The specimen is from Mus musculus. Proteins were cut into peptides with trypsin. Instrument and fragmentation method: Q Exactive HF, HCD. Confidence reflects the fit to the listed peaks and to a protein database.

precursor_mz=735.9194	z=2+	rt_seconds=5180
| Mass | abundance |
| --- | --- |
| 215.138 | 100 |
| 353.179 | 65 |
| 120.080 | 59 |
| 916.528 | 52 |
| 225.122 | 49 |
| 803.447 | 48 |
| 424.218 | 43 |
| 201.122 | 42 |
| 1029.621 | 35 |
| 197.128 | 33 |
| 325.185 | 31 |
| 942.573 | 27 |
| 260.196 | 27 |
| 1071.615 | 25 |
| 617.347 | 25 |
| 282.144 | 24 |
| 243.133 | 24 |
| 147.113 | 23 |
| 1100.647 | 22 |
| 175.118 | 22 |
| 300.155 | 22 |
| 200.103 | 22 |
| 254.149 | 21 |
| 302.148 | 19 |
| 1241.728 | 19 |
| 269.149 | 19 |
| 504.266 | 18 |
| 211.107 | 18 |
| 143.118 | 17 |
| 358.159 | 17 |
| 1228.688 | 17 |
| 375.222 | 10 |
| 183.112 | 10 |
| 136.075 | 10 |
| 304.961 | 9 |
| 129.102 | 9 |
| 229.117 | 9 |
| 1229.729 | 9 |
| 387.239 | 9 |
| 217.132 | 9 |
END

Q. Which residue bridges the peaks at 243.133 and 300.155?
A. The gap comes to 57.022. The residue that fits is glycine (G), residue mass 57.021.

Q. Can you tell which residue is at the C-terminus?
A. K, that is, lysine.

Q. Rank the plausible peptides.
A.
* ELGAALLSVLEDLK	confident

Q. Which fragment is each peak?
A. y1-H2O 129.102 | y1 147.113 | int(LS-H2O) 183.112 | int(GAA) 200.103 | int(LS) 201.122 | a2 215.138 | b2-H2O 225.122 | int(DL) 229.117 | b2 243.133 | y2 260.196 | b3-H2O 282.144 | b3 300.155 | b4-H2O 353.179 | int(LED) 358.159 | y3 375.222 | b5-H2O 424.218 | y4 504.266 | y5 617.347 | y7 803.447 | y8 916.528 | y9 1029.621 | y10 1100.647

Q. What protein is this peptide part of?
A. RNA-binding protein 44 (Rbm44, Q3V089), residues 610 to 623.